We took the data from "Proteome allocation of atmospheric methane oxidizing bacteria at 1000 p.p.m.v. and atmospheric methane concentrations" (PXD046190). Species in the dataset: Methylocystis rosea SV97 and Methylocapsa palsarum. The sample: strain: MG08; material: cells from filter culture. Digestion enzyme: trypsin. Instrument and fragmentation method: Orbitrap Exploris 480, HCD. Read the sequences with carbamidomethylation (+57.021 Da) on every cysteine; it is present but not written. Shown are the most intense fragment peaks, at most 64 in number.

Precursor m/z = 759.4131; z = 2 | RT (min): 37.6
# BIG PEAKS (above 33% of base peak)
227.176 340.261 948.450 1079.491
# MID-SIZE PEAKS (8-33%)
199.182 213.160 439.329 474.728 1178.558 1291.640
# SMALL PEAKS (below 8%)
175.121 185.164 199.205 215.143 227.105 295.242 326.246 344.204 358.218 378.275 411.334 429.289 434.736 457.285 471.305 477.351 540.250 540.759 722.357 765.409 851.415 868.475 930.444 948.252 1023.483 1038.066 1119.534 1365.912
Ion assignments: 175.12 -> y1 | 722.36 -> y6 | 948.45 -> y8 | 474.73 -> y8^2 | 1079.49 -> y9 | 540.25 -> y9^2 | 1178.56 -> y10 | 1291.64 -> y11 | 227.18 -> b2 | 340.26 -> b3 | 439.33 -> b4 | 930.44 -> y8-H2O | 199.18 -> a2 | 411.33 -> a4 | 185.16 -> int LV-CO | 213.16 -> int LV | 227.11 -> int PE | 326.25 -> int ILV | 344.20 -> int LVM | 457.29 -> int ILVM
Peptide call: LILVMPESMSIER
Posterior probability: 0.99
Alternatives: n/a
Chemical formula: C66H116N16O20S2
Precursor mass error: +8.1 ppm
Matched intensity: 91%
Bond coverage: 6 of 12
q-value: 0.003
Organism: Methylocapsa palsarum
Observed mass: 1516.812 Da
Residues the ladder does not order: P6-E7, S8-E12